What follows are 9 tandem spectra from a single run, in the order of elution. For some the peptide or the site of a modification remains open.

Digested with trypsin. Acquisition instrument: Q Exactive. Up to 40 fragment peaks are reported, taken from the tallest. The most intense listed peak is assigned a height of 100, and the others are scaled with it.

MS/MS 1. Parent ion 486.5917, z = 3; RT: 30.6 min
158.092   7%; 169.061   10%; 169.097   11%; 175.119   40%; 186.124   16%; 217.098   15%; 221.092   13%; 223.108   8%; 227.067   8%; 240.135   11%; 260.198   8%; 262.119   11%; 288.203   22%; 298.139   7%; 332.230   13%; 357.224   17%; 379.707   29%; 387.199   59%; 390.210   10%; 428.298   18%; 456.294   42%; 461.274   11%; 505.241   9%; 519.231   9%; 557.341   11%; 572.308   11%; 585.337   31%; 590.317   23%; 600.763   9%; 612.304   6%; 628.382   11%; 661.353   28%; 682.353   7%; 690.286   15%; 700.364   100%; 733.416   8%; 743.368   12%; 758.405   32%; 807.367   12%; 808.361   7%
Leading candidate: no reliable match

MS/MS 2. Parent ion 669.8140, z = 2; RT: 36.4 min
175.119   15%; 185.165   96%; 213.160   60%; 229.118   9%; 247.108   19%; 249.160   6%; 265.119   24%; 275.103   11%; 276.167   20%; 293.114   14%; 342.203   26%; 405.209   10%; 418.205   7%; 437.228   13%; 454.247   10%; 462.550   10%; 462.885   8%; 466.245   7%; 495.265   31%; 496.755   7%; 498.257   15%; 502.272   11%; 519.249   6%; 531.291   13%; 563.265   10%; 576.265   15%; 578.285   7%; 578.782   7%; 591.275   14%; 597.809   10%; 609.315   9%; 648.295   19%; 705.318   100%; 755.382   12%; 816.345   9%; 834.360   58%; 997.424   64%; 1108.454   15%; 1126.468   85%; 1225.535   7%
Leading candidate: unknown

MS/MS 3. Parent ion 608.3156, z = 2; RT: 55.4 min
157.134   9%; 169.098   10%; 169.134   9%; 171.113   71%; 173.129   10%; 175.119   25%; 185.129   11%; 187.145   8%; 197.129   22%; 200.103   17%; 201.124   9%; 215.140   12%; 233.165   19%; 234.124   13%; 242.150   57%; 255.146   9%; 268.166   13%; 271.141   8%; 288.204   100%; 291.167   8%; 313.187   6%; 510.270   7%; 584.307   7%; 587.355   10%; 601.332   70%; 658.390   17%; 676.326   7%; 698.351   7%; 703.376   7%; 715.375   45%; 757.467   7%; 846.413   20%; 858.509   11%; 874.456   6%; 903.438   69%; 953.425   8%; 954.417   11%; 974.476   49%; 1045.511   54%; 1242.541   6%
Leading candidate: AVAAGMNPTD(me)VR (prob. 80%)
Interpreted peaks: b2 171.113, y1 175.119, internal AAG 200.103, b3 242.150, b4 313.187, y5-NH3 584.307, y5 601.332, y6-NH3 698.351, y6 715.375, y7 846.413, y8 903.438, y9 974.476, y10 1045.511

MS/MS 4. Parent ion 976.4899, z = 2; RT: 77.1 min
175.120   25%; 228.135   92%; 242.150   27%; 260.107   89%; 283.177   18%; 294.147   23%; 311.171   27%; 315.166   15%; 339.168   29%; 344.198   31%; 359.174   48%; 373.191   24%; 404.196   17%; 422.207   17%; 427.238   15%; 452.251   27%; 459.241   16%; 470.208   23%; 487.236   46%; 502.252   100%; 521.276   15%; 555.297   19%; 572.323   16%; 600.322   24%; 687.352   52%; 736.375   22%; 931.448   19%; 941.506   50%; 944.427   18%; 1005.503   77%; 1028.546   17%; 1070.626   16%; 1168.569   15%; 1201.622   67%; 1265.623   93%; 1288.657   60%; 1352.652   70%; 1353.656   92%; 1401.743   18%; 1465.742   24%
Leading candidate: AGVMQISPYPTSNTVQMK (prob. 90%)
Theoretical neutral mass: 1950.9543 Da
Bonds covered: 7 of 17
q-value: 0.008
Interpreted peaks: b3 228.135, internal NTV 315.166, b4 359.174, internal MQI 373.191, a5 459.241, b5-NH3 470.208, b5 487.236, a6 572.323, b6 600.322, b7 687.352, y9 1005.503, y10 1168.569, y11 1265.623, y12 1352.652, y12 isotope 1353.656, y13 1465.742

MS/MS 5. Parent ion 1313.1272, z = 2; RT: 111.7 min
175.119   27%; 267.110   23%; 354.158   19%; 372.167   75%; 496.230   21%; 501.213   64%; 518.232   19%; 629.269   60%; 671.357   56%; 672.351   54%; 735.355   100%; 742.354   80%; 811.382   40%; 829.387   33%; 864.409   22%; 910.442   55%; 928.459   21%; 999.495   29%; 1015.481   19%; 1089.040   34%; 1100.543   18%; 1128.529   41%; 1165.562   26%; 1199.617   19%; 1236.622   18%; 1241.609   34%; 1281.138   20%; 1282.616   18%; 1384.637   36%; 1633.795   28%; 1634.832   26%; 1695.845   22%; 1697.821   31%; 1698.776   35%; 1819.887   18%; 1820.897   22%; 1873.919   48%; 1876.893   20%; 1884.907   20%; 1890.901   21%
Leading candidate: AFH(ox)EQLSVAEITNSAFEPASMMAK (prob. 40%)
Interpreted peaks: b3-H2O 354.158, b3 372.167, b4 501.213, b5 629.269, y7 735.355, b6 742.354, b7-H2O 811.382, b7 829.387, y8 864.409, b8-H2O 910.442, b8 928.459, b9 999.495, a10 1100.543, b10 1128.529, b11 1241.609, y13 1384.637, y16 1697.821, b17 1890.901

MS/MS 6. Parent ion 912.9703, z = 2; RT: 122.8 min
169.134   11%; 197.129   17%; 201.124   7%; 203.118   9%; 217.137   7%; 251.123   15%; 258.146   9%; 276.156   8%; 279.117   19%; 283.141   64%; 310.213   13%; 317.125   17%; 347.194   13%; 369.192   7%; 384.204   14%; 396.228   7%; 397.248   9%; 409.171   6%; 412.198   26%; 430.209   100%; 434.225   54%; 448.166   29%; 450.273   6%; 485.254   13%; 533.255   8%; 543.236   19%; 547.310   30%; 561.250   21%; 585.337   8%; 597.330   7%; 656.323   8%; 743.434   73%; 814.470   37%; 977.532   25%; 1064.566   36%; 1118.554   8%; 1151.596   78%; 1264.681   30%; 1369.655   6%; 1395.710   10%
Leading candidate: IH(ox)FM(ox)LSSYAPVISAEK (prob. 70%)
Interpreted peaks: internal PV-CO 169.134, internal PV 197.129, internal LS 201.124, y2-H2O 258.146, y2 276.156, internal PVI 310.213, y3 347.194, internal PVIS 397.248, internal SSYA 409.171, y4 434.225, internal H(ox)FM(ox) 448.166, a4 533.255, b4-H2O 543.236, y5 547.310, b4 561.250, internal PVISAE 597.330, b5-H2O 656.323, y7 743.434, y8 814.470, y9 977.532, y10 1064.566, y11 1151.596, y12 1264.681

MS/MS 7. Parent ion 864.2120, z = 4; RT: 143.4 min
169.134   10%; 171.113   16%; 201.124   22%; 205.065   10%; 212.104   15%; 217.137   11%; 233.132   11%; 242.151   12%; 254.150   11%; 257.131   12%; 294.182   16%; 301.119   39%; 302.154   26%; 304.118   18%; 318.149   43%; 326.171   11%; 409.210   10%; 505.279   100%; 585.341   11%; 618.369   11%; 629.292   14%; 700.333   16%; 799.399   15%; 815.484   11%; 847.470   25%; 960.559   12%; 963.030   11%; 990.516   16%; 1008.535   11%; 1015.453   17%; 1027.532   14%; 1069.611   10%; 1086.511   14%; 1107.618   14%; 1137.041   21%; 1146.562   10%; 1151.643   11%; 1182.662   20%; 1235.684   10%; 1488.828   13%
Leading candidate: LAMIAFGGMMQHYLLTGKGPVQFITQIPNFK via the M+2 peak (prob. 75%); or LAMIAFGGMMQ(deam)HYLLTGKGPVQFITQIPNFK via the M+1 peak (prob. 15%)
The 1 Da shift has two readings: isotope or deamidation.
Interpreted peaks (top candidate): internal GPV 254.150, y2 294.182, y4 505.279, internal PVQFI 585.341, y5 618.369, y7 847.470, y8 960.559, y27 3+ 1008.535, y9 1107.618, y10 1235.684, y13 1488.828

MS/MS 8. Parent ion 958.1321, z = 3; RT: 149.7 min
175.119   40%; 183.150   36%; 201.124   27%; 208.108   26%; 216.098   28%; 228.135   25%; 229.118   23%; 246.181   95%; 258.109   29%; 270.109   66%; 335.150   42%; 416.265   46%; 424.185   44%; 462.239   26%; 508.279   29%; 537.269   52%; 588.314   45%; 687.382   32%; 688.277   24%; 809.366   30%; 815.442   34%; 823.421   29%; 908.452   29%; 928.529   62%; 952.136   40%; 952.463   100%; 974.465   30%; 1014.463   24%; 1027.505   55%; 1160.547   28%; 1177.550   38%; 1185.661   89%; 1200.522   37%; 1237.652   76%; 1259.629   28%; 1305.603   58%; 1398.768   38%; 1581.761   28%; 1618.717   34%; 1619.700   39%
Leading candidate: QPTNLDGSLPGDVGFDPLGFSEVFDVK with a sodium ion in place of a proton (+21.982 Da) (unlocalised) (prob. 40%)
Interpreted peaks: b2-H2O 208.108, y2 246.181, b4-NH3 424.185, y4 508.279, b5-NH3 537.269, y7 823.421, b9-H2O 908.452, p-H2O 3+ 952.136, p-NH3 3+ 952.463, y9 1027.505, b12-NH3 1200.522, y11 1237.652, b16-NH3 1618.717

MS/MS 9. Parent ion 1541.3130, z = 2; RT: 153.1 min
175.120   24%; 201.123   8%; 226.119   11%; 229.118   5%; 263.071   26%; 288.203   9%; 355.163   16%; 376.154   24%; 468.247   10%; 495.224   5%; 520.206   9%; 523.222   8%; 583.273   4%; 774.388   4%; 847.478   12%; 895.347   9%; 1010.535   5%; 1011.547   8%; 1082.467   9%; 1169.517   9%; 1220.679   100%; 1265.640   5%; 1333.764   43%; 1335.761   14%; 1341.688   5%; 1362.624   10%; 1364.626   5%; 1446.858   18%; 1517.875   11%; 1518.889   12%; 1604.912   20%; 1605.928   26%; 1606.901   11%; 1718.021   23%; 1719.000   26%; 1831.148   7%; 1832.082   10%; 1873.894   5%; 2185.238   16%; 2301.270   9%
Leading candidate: DM(ox)IFEQDPEQILSAILPLYFNGQILR via the M+2 peak (prob. 99%)
Theoretical neutral mass: 3078.5736 Da
Bonds covered: 14 of 25
Interpreted peaks: y1 175.120, internal LS 201.123, b2 263.071, y2 288.203, internal PEQ 355.163, b3 376.154, internal PEQI 468.247, a4 495.224, internal FEQD 520.206, b4 523.222, y7 847.478, b7 895.347, y8 1010.535, y10 1220.679, y11 1333.764, y12 1446.858, y13 1517.875, y13 isotope 1518.889, y14 1604.912, y14 isotope 1605.928, y15 1718.021, y19 2185.238